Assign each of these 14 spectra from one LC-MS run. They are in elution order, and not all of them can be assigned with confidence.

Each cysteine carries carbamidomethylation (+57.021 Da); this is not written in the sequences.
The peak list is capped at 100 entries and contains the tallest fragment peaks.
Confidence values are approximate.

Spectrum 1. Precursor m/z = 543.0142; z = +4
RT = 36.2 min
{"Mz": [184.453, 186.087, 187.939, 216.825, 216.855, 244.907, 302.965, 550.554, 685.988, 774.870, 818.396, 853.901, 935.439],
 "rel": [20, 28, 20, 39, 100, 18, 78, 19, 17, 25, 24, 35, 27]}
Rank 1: LGQYASPTAKRCCQDGVTR as its M+1 isotope 60%
Annotated peaks: 774.870: y13++, 818.396: b8+, 853.901: y15++, 935.439: y16++

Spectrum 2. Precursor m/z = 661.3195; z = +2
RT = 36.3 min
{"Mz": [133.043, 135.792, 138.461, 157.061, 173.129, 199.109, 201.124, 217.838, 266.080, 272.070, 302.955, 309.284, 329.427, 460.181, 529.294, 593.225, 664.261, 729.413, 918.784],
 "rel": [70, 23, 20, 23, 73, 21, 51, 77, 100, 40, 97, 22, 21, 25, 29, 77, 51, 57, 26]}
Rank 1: TVEKTVAPTECS 85%
Modifications: only the fixed ones | Backbone bonds with an ion: 4 of 11 | Cleavage: one end was not made by the enzyme
Annotated peaks: 133.043: C(cam) immonium, 173.129: a2+, 199.109: internal PT, 201.124: b2+, 266.080: y2+, 593.225: y5+, 664.261: y6+, 729.413: b7+

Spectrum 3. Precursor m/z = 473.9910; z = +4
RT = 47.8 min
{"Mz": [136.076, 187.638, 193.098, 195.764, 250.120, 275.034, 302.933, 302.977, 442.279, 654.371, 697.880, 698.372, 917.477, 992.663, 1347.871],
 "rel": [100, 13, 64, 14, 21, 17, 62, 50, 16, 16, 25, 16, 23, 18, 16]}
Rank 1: GYNYSYKVSEMKVRPA as its M+1 isotope 90%
Modifications: none | Backbone bonds with an ion: 4 of 15
Annotated peaks: 136.076: Y immonium, 193.098: a2+, 442.279: y4+, 654.371: y11++, 697.880: y12++, 917.477: y8+

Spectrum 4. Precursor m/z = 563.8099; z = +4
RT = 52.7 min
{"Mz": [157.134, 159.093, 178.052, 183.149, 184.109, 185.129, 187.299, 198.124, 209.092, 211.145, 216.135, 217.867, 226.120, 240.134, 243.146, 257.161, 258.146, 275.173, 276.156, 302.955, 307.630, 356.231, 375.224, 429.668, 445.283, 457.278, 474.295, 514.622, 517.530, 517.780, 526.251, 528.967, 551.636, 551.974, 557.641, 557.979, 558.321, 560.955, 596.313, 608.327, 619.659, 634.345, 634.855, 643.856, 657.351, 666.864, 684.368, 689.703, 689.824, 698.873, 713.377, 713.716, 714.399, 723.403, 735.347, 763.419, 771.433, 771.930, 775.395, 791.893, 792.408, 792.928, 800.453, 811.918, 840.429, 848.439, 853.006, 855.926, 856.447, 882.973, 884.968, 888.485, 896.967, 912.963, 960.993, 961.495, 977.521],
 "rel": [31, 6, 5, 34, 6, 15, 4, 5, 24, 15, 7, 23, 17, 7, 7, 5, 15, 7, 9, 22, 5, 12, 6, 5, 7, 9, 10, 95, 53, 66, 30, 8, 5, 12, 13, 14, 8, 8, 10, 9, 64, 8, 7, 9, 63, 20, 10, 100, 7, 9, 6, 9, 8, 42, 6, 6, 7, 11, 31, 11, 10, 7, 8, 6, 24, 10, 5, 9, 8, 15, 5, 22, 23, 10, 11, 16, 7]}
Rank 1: LAPLAEDVRGNLRGNTEGLQK as its M+1 isotope 85%
Modifications: none | Backbone bonds with an ion: 9 of 20
Annotated peaks: 157.134: a2+, 185.129: b2+, 257.161: y2-H2O+, 258.146: y2-NH3+, 275.173: y2+, 445.283: y4+, 514.622: y14+++, 517.530: y19++++, 517.780: y19++++ isotope, 526.251: internal PLAED, 558.321: y10++, 619.659: y17+++, 643.856: y12++, 657.351: y18+++, 689.703: y19+++, 713.377: y20+++, 713.716: y20+++ isotope, 723.403: b14-NH3++, 771.433: y14++, 771.930: y14++ isotope, 884.968: y16-NH3++

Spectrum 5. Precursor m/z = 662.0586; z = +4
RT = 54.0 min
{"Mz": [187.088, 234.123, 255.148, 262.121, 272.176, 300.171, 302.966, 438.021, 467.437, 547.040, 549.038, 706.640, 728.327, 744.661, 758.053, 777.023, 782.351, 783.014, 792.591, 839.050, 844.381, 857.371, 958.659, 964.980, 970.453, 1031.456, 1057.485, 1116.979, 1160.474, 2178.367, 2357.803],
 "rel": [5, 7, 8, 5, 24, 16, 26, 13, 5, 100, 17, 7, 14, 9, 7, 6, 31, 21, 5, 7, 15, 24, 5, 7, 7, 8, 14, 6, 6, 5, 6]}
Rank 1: IWLDNVRCSGEEQSLEQCQHR as its M+1 isotope 85%
Modifications: only the fixed ones | Backbone bonds with an ion: 7 of 20
Annotated peaks: 272.176: a2+, 300.171: b2+, 728.327: y5+, 744.661: y18+++, 782.351: y19+++, 844.381: y20+++, 857.371: y6+, 970.453: y7+, 1057.485: y8+

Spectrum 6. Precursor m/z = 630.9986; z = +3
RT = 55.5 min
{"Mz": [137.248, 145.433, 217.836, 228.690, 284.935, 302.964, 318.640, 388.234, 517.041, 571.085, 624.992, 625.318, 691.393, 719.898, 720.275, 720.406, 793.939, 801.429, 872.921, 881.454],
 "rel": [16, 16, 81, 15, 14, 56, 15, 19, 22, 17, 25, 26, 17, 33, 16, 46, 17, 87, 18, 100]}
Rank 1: KCYGPGVGRIWLDNVR as its M+1 isotope 90%
Modifications: only the fixed ones | Backbone bonds with an ion: 5 of 15
Annotated peaks: 388.234: y3+, 624.992: parent-NH3+++, 691.393: y12++, 719.898: y13++, 801.429: y14++, 872.921: y15-NH3++, 881.454: y15++

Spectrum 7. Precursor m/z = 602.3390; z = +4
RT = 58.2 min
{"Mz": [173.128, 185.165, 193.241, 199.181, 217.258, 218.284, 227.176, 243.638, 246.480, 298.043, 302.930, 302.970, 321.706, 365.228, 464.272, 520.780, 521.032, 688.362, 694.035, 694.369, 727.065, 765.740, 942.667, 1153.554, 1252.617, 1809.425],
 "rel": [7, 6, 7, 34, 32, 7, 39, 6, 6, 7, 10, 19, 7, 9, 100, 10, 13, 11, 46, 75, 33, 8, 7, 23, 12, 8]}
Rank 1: IIVPLNNRENISDPTSPLRTR as its M+1 isotope 90%
Modifications: none | Backbone bonds with an ion: 4 of 20
Annotated peaks: 199.181: a2+, 227.176: b2+, 321.706: y5++, 464.272: y8++, 520.780: y18++++, 521.032: y18++++ isotope, 694.035: y18+++, 694.369: y18+++ isotope, 727.065: y19+++

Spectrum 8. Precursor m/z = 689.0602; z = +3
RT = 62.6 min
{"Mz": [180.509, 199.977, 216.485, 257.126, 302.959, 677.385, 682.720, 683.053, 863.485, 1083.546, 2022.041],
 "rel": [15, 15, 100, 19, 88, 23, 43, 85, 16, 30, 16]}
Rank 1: QGALELIKKGYTQQLAFR as its M+1 isotope 60%
Annotated peaks: 257.126: b3+, 682.720: parent-H2O+++, 683.053: parent-NH3+++, 863.485: y7+, 1083.546: y9+

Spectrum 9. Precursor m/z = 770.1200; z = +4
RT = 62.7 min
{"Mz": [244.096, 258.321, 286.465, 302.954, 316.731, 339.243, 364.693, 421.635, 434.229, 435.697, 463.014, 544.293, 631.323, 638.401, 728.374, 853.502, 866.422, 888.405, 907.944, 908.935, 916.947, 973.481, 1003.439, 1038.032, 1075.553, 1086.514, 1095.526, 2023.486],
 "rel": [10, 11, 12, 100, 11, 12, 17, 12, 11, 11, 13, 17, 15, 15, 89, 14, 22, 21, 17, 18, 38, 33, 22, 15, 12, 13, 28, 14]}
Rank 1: KPIWLSQMSCSGREATLQDCPSGPWGK as its M+1 isotope 90%
Modifications: only the fixed ones | Backbone bonds with an ion: 11 of 26
Annotated peaks: 244.096: internal QD, 339.243: b3+, 364.693: y7++, 435.697: y8-H2O++, 544.293: y5+, 631.323: y6+, 638.401: b5+, 728.374: y7+, 853.502: b7+, 866.422: b15++, 888.405: y8+, 907.944: b16-H2O++, 916.947: b16++, 973.481: b17++, 1003.439: y9+, 1086.514: b19-NH3++

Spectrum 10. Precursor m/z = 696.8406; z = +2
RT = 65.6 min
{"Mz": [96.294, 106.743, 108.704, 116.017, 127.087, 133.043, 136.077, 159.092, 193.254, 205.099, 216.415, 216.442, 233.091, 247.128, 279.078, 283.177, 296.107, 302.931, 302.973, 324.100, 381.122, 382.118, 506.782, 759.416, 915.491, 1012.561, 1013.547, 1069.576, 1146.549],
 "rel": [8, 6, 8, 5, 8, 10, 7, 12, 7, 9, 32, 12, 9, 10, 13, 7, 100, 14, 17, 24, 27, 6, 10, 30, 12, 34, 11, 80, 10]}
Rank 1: CYGPGVGRIWLD 85%
Modifications: only the fixed ones | Backbone bonds with an ion: 4 of 11 | Cleavage: one end was not made by the enzyme
Annotated peaks: 133.043: a1+, 136.077: Y immonium, 159.092: W immonium, 247.128: y2+, 296.107: a2+, 324.100: b2+, 381.122: b3+, 506.782: y9++, 759.416: y6+, 1012.561: y9+, 1069.576: y10+, 1146.549: b10+

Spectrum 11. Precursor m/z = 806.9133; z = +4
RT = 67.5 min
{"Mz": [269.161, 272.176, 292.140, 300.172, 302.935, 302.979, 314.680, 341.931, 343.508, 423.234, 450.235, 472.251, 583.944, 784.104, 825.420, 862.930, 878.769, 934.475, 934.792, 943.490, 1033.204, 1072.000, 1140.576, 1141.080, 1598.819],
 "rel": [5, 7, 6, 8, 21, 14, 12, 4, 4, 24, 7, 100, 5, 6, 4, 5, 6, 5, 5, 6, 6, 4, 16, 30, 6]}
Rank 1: no reliable match

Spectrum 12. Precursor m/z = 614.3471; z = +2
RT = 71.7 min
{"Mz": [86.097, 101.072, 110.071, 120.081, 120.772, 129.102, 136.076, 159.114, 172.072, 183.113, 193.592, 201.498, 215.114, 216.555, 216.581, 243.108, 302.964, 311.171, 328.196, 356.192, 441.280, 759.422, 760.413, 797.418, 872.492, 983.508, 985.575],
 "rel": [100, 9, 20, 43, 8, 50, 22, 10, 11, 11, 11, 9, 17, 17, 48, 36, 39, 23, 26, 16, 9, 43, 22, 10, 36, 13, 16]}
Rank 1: GGGALLGDRWIL 99%
Modifications: none | Backbone bonds with an ion: 6 of 11 | Cleavage: one end was not made by the enzyme
Annotated peaks: 86.097: L/I immonium, 172.072: b3+, 215.114: a4+, 243.108: b4+, 328.196: a5+, 356.192: b5+, 759.422: y6+, 797.418: b9+, 872.492: y7+, 983.508: b10+, 985.575: y8+

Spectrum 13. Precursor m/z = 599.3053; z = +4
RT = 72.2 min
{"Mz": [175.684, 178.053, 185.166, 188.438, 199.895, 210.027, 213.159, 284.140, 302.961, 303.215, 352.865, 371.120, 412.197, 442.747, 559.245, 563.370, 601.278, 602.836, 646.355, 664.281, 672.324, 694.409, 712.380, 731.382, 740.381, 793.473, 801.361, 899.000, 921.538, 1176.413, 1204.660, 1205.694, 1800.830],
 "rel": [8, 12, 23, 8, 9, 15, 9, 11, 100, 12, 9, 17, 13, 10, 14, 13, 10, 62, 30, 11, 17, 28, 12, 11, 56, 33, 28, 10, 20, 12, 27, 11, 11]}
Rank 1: IVEGSDAEIGMSPWQVMLFRK as its M+1 isotope 99%
Modifications: none | Backbone bonds with an ion: 12 of 20
Annotated peaks: 185.166: a2+, 213.159: b2+, 284.140: internal PW, 303.215: y2+, 412.197: internal PWQ, 563.370: y4+, 601.278: b6+, 602.836: y9++, 646.355: y10++, 672.324: b7+, 694.409: y5+, 731.382: y12-H2O++, 740.381: y12++, 793.473: y6+, 801.361: b8+, 921.538: y7+, 1204.660: y9+

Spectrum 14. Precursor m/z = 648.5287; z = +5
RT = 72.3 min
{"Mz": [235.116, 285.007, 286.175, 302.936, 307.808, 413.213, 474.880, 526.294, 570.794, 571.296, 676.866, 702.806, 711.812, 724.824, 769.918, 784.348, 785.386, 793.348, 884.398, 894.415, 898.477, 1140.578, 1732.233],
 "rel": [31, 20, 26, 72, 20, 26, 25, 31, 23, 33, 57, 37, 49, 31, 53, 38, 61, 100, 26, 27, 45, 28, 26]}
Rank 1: HPEAKRMPCAEDYLSVVLNQLCVLHEK as its M+2 isotope 90%
Modifications: only the fixed ones | Backbone bonds with an ion: 10 of 26
Annotated peaks: 235.116: b2+, 286.175: internal SVV, 413.213: y3+, 474.880: b12+++, 526.294: y4+, 570.794: y9++, 571.296: y9++ isotope, 676.866: y11++, 702.806: b12-H2O++, 711.812: b12++, 769.918: y13++, 784.348: b13-H2O++, 785.386: y6+, 793.348: b13++, 884.398: b15-H2O++, 898.477: y7+, 1140.578: y9+

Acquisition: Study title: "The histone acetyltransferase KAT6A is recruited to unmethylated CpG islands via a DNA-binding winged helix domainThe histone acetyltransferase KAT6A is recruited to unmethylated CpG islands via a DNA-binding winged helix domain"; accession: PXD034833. The biological material was derived from Homo sapiens. Affinity purification–mass spectrometry to identify interaction partners of the histone acetyltransferase KAT6A. FLAG-HA-tagged wild-type KAT6A, a winged helix WH1 KQ-AA DNA-binding mutant and a FLAG-HA-GFP control were stably expressed in HEK293 cells and immunoprecipitated, in biological triplicates. Protein digestion was performed with trypsin. Spectra from Q Exactive HF, fragmentation method HCD.